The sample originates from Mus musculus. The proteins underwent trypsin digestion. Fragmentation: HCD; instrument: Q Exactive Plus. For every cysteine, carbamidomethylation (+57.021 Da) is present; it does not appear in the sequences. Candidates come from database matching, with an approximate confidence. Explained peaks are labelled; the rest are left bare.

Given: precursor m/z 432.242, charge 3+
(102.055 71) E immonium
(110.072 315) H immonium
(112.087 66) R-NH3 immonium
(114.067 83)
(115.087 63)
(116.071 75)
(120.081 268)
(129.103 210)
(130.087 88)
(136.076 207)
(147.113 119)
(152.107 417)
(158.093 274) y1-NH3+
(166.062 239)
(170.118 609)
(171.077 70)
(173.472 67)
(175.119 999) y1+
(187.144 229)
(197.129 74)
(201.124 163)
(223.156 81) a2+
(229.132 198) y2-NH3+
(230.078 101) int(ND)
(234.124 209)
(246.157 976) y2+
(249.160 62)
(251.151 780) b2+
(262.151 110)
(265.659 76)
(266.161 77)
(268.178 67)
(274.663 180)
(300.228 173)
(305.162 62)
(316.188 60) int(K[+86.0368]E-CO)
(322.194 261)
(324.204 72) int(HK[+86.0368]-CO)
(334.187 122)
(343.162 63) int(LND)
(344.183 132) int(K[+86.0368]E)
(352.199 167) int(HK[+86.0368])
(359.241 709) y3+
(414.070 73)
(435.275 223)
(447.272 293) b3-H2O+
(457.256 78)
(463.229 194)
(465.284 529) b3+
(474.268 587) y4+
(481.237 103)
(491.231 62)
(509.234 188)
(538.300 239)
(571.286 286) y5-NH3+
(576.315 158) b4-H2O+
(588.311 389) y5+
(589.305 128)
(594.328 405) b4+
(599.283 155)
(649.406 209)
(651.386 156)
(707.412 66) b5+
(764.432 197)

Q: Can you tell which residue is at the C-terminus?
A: Arginine [R].

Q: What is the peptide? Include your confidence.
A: IHK[+86.0368]ELNDLAR - 90%

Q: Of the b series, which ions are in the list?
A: b2, b3, b4 and b5.

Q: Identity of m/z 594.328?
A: m/z 594.328 is identified as b4+, representing the first 4 residues (IHKE), charge 1+.

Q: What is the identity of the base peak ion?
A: m/z 175.119 = y1+; the last residue (R), charge 1+.

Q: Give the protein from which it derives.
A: Ubiquitin-conjugating enzyme E2 D2 (Ube2d2, P62838), residues 6 to 15.